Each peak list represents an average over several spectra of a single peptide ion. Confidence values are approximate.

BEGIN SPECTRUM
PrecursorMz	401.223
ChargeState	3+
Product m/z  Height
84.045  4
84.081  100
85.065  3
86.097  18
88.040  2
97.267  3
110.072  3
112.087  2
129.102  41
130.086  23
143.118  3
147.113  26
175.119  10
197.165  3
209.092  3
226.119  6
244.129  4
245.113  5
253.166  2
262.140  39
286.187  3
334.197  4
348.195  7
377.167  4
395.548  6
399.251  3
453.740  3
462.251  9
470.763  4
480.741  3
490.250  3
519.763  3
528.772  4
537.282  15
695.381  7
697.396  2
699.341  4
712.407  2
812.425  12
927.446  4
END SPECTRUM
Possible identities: {"KLREGQLDDK": "firm, 99%"}
Mods: none | Molecular formula: C50H88N16O18 | Calculated mass: 1200.6463 Da | Residues the ladder does not order: R3-Q6
Annotation:
| m/z | ion |
|---|---|
| 84.045 | immonium E-H2O |
| 84.081 | immonium K-NH3 |
| 86.097 | immonium L/I |
| 88.040 | immonium D |
| 112.087 | immonium R-NH3 |
| 129.102 | y1-H2O |
| 130.086 | y1-NH3 |
| 147.113 | y1 |
| 244.129 | y2-H2O |
| 245.113 | y2-NH3 |
| 262.140 | y2 |
| 348.195 | b6-NH3^2 |
| 377.167 | y3 |
| 395.548 | precursor-NH3^3 |
| 462.251 | b8-NH3^2 |
| 470.763 | b8^2 |
| 480.741 | y8^2 |
| 490.250 | y4 |
| 519.763 | b9-NH3^2 |
| 528.772 | y9-NH3^2 |
| 537.282 | y9^2 |
| 695.381 | b6-NH3 |
| 712.407 | b6 |

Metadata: Taxonomy: Escherichia coli. Fragmentation mode: HCD.